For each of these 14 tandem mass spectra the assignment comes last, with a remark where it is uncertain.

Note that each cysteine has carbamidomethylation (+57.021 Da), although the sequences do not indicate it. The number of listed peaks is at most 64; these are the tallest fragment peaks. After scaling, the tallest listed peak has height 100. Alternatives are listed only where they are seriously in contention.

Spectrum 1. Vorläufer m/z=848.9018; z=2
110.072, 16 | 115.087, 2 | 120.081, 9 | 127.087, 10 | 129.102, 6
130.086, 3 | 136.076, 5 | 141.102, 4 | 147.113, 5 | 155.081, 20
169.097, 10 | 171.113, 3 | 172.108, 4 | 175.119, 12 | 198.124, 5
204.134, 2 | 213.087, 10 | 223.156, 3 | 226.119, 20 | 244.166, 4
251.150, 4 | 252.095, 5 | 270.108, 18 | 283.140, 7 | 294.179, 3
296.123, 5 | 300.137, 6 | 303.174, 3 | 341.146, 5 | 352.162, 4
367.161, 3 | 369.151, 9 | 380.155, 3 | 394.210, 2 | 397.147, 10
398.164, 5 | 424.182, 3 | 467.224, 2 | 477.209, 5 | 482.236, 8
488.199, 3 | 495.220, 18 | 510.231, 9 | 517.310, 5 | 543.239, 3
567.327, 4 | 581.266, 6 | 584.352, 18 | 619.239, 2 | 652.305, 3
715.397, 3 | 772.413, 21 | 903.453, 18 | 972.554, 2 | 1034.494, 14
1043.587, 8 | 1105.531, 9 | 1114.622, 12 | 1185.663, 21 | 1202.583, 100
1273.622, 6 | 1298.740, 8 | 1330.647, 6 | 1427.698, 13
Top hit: GPDPGAPAMMGMPAIQR 99%
Chemical formula: C71H117N21O21S3
Precursor mass error: -0.3 ppm
Share of listed intensity explained: 65%
Fragment assignments: 175.119 y1 | 303.174 y2 | 584.352 y5 | 715.397 y6 | 772.413 y7 | 903.453 y8 | 1034.494 y9 | 1105.531 y10 | 1202.583 y11 | 1273.622 y12 | 1330.647 y13 | 1427.698 y14 | 155.081 b2 | 270.108 b3 | 367.161 b4 | 424.182 b5 | 495.220 b6 | 567.327 y5-NH3 | 252.095 b3-H2O | 477.209 b6-H2O | 127.087 a2 | 467.224 a6 | 141.102 AP-CO internal | 169.097 AP internal | 213.087 PD internal | 226.119 PGA internal | 300.137 PAM internal | 341.146 DPGA internal | 394.210 PGAPA internal | 488.199 PAMMG internal | 619.239 PAMMGM internal

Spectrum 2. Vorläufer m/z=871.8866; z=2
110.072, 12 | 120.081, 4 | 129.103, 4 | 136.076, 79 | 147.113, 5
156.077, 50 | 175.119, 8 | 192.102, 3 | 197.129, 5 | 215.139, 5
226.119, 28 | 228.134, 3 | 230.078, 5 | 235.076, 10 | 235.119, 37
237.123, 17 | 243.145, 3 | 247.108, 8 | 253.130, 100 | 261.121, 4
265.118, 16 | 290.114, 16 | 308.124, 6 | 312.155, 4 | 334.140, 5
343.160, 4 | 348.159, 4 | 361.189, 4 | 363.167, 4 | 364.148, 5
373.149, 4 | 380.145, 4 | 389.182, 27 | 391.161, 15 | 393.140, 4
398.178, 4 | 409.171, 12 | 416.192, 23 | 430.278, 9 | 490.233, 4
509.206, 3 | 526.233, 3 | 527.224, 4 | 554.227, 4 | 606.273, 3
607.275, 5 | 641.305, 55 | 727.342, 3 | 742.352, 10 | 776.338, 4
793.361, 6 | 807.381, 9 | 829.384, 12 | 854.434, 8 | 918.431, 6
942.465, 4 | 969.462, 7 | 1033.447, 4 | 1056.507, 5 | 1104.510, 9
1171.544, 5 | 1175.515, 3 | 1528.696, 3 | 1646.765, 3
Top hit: GSYTYDNLSTPQYPH 99%
Chemical formula: C78H107N19O27
Precursor mass error: +0.2 ppm
Share of listed intensity explained: 77%
Termini: one end was not made by the enzyme
Fragment assignments: 156.077 y1 | 253.130 y2 | 416.192 y3 | 641.305 y5 | 742.352 y6 | 829.384 y7 | 942.465 y8 | 1056.507 y9 | 1171.544 y10 | 308.124 b3 | 409.171 b4 | 235.119 y2-H2O | 527.224 y4-NH3 | 290.114 b3-H2O | 391.161 b4-H2O | 554.227 b5-H2O | 226.119 PQ internal | 228.134 NL internal | 230.078 DN internal | 237.123 YT-CO internal | 247.108 YT-H2O internal | 261.121 YP internal | 265.118 YT internal | 343.160 DNL internal | 380.145 TYD internal | 389.182 PQY internal | 393.140 YDN internal | 490.233 TPQY internal | 110.072 immonium H | 136.076 immonium Y

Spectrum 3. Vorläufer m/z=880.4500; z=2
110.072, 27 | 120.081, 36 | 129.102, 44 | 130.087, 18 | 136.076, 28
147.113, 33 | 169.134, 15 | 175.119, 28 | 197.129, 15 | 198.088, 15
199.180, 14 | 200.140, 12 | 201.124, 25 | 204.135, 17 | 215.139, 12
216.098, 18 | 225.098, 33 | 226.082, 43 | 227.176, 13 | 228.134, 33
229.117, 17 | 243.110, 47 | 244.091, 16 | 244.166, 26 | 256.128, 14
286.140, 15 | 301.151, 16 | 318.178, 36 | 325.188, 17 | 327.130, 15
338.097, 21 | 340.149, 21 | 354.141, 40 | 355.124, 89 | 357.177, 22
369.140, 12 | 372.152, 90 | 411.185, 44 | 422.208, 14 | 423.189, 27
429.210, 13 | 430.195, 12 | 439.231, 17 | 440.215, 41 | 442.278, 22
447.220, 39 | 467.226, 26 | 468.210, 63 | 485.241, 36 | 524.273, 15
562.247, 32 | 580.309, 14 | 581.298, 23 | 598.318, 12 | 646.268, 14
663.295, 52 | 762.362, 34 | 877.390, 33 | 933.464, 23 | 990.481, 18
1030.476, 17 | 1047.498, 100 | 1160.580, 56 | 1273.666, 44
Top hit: QNEILLGLDVTDENGK with an M+2 precursor 99%
Chemical formula: C74H124N20O29
Share of listed intensity explained: 68%
Fragment assignments: 147.113 y1 | 204.135 y2 | 318.178 y3 | 447.220 y4 | 562.247 y5 | 663.295 y6 | 762.362 y7 | 877.390 y8 | 990.481 y9 | 1047.498 y10 | 1160.580 y11 | 1273.666 y12 | 243.110 b2 | 372.152 b3 | 598.318 b5 | 129.102 y1-H2O | 130.087 y1-NH3 | 301.151 y3-NH3 | 429.210 y4-H2O | 430.195 y4-NH3 | 646.268 y6-NH3 | 1030.476 y10-NH3 | 225.098 b2-H2O | 226.082 b2-NH3 | 354.141 b3-H2O | 355.124 b3-NH3 | 467.226 b4-H2O | 468.210 b4-NH3 | 580.309 b5-H2O | 581.298 b5-NH3 | 199.180 IL-CO internal | 201.124 VT internal | 216.098 NE-CO internal | 227.176 IL internal | 229.117 LD internal | 244.091 NE internal | 286.140 GLD internal | 357.177 NEI internal

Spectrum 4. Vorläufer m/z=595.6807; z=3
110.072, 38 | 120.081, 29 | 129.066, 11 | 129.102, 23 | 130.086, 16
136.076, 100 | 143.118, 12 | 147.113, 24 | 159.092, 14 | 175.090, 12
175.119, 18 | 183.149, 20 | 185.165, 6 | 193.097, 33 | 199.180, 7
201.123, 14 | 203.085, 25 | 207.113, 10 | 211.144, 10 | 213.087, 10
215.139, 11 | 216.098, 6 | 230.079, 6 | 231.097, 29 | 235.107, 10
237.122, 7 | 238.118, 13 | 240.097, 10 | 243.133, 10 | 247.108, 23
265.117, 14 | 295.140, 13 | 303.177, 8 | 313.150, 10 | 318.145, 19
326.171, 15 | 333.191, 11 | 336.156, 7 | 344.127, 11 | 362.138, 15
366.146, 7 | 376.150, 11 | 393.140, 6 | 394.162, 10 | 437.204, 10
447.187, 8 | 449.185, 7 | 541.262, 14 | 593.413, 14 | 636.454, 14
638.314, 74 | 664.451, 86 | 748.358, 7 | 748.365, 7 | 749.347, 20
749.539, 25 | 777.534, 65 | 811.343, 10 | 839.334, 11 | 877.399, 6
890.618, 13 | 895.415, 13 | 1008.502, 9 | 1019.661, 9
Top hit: not identified

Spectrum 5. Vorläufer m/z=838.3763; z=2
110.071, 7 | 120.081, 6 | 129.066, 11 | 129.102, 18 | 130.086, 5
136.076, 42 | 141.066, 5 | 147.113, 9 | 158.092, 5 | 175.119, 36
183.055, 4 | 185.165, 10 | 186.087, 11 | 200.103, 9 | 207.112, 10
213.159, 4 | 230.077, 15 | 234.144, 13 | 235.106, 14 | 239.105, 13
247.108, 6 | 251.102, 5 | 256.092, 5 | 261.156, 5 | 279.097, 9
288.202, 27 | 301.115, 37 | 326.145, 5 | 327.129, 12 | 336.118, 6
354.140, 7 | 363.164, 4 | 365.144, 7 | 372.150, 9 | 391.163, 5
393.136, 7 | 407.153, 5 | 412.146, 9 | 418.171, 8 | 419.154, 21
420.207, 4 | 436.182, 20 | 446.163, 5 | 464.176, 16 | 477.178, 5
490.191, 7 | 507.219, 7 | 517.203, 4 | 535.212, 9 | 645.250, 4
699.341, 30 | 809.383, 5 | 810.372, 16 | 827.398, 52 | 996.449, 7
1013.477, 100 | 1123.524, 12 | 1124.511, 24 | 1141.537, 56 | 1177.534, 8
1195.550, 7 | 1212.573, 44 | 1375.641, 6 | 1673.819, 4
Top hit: AGGDYAQWQD(-h2o)GQEIR 75%; alternatively AGGDYAQWQDGQE(-h2o)IR 15%
The doubt is over which residue is modified.
Fragment assignments (best match): 175.119 y1 | 288.202 y2 | 699.341 y6 | 827.398 y7 | 1013.477 y8 | 1141.537 y9 | 1212.573 y10 | 1375.641 y11 | 129.066 b2 | 186.087 b3 | 301.115 b4 | 464.176 b5 | 535.212 b6 | 809.383 y7-H2O | 810.372 y7-NH3 | 996.449 y8-NH3 | 1123.524 y9-H2O | 1124.511 y9-NH3 | 1195.550 y10-NH3 | 446.163 b5-H2O | 517.203 b6-H2O | 158.092 a3 | 436.182 a5 | 507.219 a6 | 200.103 AQ internal | 207.112 YA-CO internal | 230.077 GGD internal | 235.106 YA internal | 251.102 DY-CO internal | 279.097 DY internal | 336.118 GDY internal | 363.164 YAQ internal | 407.153 GDYA internal | 412.146 D(-h2o)GQE internal | 136.076 immonium Y

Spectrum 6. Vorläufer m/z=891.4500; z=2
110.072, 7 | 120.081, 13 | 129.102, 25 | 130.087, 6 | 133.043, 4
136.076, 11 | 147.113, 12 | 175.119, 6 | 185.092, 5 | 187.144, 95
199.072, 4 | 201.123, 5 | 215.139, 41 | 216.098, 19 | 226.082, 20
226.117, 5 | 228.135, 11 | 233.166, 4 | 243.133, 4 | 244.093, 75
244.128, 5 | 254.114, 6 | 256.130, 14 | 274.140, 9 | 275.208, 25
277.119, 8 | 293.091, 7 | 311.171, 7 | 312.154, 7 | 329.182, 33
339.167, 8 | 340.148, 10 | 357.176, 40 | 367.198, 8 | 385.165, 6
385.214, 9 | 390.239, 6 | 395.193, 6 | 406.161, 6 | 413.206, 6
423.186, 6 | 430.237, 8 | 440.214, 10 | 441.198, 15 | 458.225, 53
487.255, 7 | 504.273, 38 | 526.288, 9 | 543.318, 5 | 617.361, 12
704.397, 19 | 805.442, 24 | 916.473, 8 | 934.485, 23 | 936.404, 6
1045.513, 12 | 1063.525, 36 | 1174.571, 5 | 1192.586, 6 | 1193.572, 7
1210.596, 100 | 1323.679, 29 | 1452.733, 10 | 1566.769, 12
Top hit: TLNEIFEETSLNDKK with an M+1 precursor 99%
Chemical formula: C77H125N19O29
Share of listed intensity explained: 84%
Fragment assignments: 147.113 y1 | 275.208 y2 | 390.239 y3 | 504.273 y4 | 617.361 y5 | 704.397 y6 | 805.442 y7 | 934.485 y8 | 1063.525 y9 | 1210.596 y10 | 1323.679 y11 | 1452.733 y12 | 1566.769 y13 | 215.139 b2 | 329.182 b3 | 458.225 b4 | 129.102 y1-H2O | 130.087 y1-NH3 | 487.255 y4-NH3 | 916.473 y8-H2O | 1045.513 y9-H2O | 1192.586 y10-H2O | 1193.572 y10-NH3 | 311.171 b3-H2O | 312.154 b3-NH3 | 440.214 b4-H2O | 441.198 b4-NH3 | 187.144 a2 | 201.123 SL internal | 216.098 NE-CO internal | 226.082 NE-H2O internal | 228.135 LN internal | 243.133 EI internal | 244.093 NE internal | 244.128 DK internal | 277.119 FE internal | 339.167 LNE-H2O internal | 357.176 LNE internal | 406.161 FEE internal | 120.081 immonium F

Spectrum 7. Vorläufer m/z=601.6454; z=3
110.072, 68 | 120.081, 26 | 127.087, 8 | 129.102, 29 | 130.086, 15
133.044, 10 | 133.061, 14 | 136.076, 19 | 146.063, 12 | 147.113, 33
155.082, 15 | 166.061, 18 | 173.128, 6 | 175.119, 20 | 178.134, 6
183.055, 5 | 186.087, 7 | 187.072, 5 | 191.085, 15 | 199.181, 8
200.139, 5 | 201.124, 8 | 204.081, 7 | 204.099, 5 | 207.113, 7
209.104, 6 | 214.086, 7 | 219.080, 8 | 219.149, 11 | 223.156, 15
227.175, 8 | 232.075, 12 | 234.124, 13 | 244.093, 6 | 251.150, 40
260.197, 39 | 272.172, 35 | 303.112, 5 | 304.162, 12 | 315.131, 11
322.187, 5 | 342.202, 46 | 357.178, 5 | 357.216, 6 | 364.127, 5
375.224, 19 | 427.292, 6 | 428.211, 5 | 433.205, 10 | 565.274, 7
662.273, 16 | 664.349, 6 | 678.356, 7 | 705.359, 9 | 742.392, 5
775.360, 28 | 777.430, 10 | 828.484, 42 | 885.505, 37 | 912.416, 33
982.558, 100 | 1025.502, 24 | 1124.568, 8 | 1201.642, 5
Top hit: LHANELVLHLNDEER with an M+1 precursor 99%
Chemical formula: C77H124N24O26
Share of listed intensity explained: 36%
Fragment assignments: 175.119 y1 | 304.162 y2 | 433.205 y3 | 662.273 y5 | 775.360 y6 | 912.416 y7 | 1025.502 y8 | 1124.568 y9 | 251.150 b2 | 322.187 b3 | 565.274 b5 | 678.356 b6 | 777.430 b7 | 223.156 a2 | 315.131 ANE internal | 342.202 ELV internal | 357.178 NEL internal | 428.211 ANEL internal | 110.072 immonium H

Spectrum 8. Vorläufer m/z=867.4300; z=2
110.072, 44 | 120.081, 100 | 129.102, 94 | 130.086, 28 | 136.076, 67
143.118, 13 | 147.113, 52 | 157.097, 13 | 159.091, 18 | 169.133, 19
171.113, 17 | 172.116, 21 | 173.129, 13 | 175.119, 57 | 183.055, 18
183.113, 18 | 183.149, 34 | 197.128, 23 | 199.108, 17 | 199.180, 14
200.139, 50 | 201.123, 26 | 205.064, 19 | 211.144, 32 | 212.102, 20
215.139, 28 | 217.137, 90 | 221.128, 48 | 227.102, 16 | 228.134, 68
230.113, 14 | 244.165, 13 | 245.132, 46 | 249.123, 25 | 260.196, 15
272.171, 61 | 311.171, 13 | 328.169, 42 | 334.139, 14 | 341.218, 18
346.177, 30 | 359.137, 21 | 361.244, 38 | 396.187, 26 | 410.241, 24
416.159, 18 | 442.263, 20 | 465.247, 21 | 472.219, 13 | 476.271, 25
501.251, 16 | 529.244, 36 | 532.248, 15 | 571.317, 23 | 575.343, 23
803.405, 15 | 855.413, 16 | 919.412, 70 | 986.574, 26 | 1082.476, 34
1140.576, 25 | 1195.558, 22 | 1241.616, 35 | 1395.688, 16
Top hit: MLTFTSDSYIVDTLK 90%
Chemical formula: C78H124N16O26S
Precursor mass error: -8.0 ppm
Share of listed intensity explained: 36%
Fragment assignments: 147.113 y1 | 260.196 y2 | 361.244 y3 | 476.271 y4 | 575.343 y5 | 1140.576 y10 | 1241.616 y11 | 245.132 b2 | 346.177 b3 | 129.102 y1-H2O | 130.086 y1-NH3 | 328.169 b3-H2O | 217.137 a2 | 120.081 immonium F | 136.076 immonium Y

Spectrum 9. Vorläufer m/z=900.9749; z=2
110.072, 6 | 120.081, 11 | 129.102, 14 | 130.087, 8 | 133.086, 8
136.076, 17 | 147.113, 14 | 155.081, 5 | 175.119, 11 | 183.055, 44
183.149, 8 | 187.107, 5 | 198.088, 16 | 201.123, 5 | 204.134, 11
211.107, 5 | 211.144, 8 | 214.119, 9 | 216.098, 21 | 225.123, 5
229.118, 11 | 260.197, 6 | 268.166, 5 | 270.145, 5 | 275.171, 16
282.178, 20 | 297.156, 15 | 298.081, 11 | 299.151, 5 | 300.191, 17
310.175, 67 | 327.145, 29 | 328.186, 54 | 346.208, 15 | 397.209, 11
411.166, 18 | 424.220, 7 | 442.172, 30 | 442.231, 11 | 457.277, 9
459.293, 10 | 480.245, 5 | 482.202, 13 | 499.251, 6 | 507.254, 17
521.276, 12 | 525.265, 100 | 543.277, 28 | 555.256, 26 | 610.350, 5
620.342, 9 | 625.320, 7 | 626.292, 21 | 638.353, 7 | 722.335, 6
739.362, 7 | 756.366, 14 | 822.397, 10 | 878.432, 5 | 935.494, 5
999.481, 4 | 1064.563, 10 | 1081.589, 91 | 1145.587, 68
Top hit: (fo)-LSVNTIPGIEEVNM(ox)IK 85%
Chemical formula: C78H133N19O27S
Precursor mass error: +0.7 ppm
Share of listed intensity explained: 60%
Fragment assignments: 147.113 y1 | 260.197 y2 | 521.276 y4 | 620.342 y5 | 878.432 y7 | 1145.587 y10 | 229.118 b2 | 328.186 b3 | 442.231 b4 | 543.277 b5 | 129.102 y1-H2O | 130.087 y1-NH3 | 457.277 y4-CH4SO | 1081.589 y10-CH4SO | 211.107 b2-H2O | 310.175 b3-H2O | 424.220 b4-H2O | 525.265 b5-H2O | 638.353 b6-H2O | 201.123 a2 | 300.191 a3 | 155.081 PG internal | 183.149 IP-CO internal | 187.107 SV internal | 198.088 NT-H2O internal | 211.144 IP internal | 214.119 VN internal | 216.098 NT internal | 268.166 IPG internal | 397.209 PGIE internal | 625.320 PGIEEV internal

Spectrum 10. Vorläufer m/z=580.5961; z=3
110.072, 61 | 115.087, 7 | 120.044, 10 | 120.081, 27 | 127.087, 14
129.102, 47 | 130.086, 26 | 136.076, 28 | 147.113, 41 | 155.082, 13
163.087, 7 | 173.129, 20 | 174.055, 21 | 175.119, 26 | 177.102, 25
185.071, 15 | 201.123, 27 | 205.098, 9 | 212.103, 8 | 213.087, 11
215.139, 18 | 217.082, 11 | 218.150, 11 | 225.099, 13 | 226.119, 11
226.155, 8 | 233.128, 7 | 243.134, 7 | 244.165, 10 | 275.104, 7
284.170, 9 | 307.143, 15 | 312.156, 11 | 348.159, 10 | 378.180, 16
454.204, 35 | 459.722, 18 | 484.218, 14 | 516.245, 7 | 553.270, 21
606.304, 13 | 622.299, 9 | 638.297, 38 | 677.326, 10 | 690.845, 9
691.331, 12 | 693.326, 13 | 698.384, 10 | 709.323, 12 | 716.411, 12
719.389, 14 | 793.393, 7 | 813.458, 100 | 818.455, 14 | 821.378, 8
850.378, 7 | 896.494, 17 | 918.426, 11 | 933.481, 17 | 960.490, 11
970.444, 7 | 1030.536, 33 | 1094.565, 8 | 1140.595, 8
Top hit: HSSAAVSSVEM(ox)PYACK 90%
Chemical formula: C72H114N20O26S2
Precursor mass error: +0.6 ppm
Share of listed intensity explained: 33%
Termini: one end was not made by the enzyme
Fragment assignments: 147.113 y1 | 307.143 y2 | 378.180 y3 | 638.297 y5 | 225.099 b2 | 454.204 b5 | 553.270 b6 | 129.102 y1-H2O | 130.086 y1-NH3 | 850.378 y7-CH4SO | 622.299 b7-H2O | 709.323 b8-H2O | 110.072 immonium H | 136.076 immonium Y

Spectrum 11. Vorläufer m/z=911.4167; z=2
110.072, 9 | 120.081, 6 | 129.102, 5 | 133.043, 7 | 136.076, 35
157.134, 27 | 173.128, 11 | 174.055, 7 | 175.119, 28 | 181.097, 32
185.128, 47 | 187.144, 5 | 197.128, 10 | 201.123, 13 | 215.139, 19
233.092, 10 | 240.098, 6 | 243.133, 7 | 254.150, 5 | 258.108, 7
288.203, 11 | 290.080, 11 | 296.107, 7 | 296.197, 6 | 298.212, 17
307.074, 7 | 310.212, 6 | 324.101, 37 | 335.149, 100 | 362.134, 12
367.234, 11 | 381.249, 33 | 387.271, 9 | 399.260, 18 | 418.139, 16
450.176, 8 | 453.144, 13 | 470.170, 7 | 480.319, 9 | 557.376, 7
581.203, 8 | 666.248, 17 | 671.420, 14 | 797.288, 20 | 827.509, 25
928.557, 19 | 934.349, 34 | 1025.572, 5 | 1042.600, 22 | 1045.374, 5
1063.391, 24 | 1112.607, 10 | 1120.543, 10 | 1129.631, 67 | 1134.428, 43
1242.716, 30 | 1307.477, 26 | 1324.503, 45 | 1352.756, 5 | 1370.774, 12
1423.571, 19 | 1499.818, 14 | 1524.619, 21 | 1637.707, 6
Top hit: ALLTVW(kyn)AEHMSEDCR 90%
Chemical formula: C76H120N22O26S2
Precursor mass error: +0.2 ppm
Share of listed intensity explained: 54%
Fragment assignments: 175.119 y1 | 335.149 y2 | 450.176 y3 | 666.248 y5 | 797.288 y6 | 934.349 y7 | 1063.391 y8 | 1134.428 y9 | 1324.503 y10 | 1423.571 y11 | 1524.619 y12 | 1637.707 y13 | 185.128 b2 | 298.212 b3 | 399.260 b4 | 1045.374 y8-H2O | 1307.477 y10-NH3 | 381.249 b4-H2O | 480.319 b5-H2O | 157.134 a2 | 173.128 TV-CO internal | 187.144 LT-CO internal | 197.128 LT-H2O internal | 201.123 TV internal | 215.139 LT internal | 110.072 immonium H | 133.043 immonium C(cam)

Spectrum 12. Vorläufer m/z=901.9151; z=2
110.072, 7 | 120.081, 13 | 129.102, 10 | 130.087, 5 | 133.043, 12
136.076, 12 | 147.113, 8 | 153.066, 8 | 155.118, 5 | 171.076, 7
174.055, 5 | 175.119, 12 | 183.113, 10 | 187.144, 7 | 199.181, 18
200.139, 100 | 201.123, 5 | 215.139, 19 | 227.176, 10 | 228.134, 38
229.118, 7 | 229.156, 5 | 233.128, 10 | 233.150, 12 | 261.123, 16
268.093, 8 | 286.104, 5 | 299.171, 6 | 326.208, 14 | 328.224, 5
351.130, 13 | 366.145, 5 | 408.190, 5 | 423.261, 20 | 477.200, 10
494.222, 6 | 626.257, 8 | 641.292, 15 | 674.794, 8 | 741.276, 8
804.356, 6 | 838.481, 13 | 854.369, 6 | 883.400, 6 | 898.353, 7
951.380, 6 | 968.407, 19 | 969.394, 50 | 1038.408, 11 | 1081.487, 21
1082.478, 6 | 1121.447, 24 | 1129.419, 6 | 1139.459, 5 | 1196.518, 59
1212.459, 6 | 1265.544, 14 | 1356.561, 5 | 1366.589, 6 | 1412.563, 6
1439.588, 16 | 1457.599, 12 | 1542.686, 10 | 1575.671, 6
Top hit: NIADGRDED(-h2o)LDCTLLT 45%; alternatively NIAD(-h2o)GRDEDLDCTLLT 20%; alternatively NIADGRD(-h2o)EDLDCTLLT 20%
The doubt is over which residue is modified.
Fragment assignments (best match): 233.150 y2 | 228.134 b2 | 299.171 b3 | 968.407 b9 | 1081.487 b10 | 1196.518 b11 | 1356.561 b12 | 1457.599 b13 | 215.139 y2-H2O | 328.224 y3-H2O | 854.369 b8-NH3 | 951.380 b9-NH3 | 1439.588 b13-H2O | 200.139 a2 | 199.181 LL-CO internal | 201.123 LD-CO internal | 227.176 LL internal | 229.118 LD internal | 133.043 immonium C(cam)

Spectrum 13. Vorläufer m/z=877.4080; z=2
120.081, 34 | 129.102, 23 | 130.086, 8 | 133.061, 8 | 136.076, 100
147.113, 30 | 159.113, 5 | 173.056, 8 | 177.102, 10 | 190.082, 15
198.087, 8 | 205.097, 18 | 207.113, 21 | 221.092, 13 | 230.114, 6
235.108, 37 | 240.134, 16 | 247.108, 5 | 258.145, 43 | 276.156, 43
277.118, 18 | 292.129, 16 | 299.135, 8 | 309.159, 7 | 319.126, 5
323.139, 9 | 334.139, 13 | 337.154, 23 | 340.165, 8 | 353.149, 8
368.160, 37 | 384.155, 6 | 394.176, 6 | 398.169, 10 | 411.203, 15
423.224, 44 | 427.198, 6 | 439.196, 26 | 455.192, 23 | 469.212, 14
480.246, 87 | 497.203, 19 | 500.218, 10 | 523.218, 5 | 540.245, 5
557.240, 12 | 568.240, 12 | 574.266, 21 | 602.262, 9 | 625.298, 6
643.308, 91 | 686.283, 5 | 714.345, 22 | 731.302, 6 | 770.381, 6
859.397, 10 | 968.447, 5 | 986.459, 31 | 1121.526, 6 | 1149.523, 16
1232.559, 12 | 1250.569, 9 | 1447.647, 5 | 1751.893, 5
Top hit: PAYHSTLTDYTQSVGN 90%
Chemical formula: C76H112N20O28
Precursor mass error: +3.4 ppm
Share of listed intensity explained: 19%
Termini: one end was not made by the enzyme
Fragment assignments: 133.061 y1 | 190.082 y2 | 770.381 b7 | 986.459 b9 | 1149.523 b10 | 1250.569 b11 | 173.056 y2-NH3 | 968.447 b9-H2O | 1232.559 b11-H2O | 1447.647 b13-H2O | 1121.526 a10 | 136.076 immonium Y

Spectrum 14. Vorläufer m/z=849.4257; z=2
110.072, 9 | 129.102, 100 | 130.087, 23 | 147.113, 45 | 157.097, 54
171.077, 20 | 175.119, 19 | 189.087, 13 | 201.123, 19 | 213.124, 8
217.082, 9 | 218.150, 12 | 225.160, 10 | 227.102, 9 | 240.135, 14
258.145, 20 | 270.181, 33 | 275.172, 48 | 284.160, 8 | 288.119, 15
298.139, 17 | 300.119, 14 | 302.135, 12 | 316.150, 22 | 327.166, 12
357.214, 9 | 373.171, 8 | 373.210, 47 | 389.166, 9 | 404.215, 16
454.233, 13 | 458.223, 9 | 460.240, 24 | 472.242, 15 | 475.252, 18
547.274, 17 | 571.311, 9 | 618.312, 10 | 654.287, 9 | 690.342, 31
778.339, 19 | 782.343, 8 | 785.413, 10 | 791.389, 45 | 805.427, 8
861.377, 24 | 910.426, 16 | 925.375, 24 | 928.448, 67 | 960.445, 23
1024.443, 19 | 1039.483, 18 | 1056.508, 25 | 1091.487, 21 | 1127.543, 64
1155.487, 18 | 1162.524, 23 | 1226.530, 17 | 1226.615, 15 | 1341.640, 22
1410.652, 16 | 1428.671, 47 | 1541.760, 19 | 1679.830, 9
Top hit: GVISDVAQHTSQAEGAK 99%
Chemical formula: C70H116N22O27
Precursor mass error: -0.7 ppm
Share of listed intensity explained: 66%
Termini: one end was not made by the enzyme
Fragment assignments: 147.113 y1 | 218.150 y2 | 275.172 y3 | 404.215 y4 | 475.252 y5 | 690.342 y7 | 791.389 y8 | 928.448 y9 | 1056.508 y10 | 1127.543 y11 | 1226.615 y12 | 1341.640 y13 | 1428.671 y14 | 1541.760 y15 | 157.097 b2 | 270.181 b3 | 357.214 b4 | 472.242 b5 | 571.311 b6 | 454.233 b9^2 | 130.087 y1-NH3 | 201.123 y2-NH3 | 258.145 y3-NH3 | 458.223 y5-NH3 | 1039.483 y10-NH3 | 1410.652 y14-H2O | 129.102 a2 | 171.077 TS-H2O internal | 189.087 TS internal | 298.139 ISD-H2O internal | 302.135 SDV internal | 316.150 ISD internal | 373.171 SDVA internal | 110.072 immonium H

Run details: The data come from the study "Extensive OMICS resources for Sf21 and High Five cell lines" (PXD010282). The study covers Spodoptera frugiperda and Trichoplusia ni. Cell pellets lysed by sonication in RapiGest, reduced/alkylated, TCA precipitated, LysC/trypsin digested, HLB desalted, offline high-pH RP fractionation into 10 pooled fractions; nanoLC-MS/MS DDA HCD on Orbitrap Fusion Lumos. Digestion was done with trypsin. Fragments with a clear isotope pattern were recalculated as singly charged ions.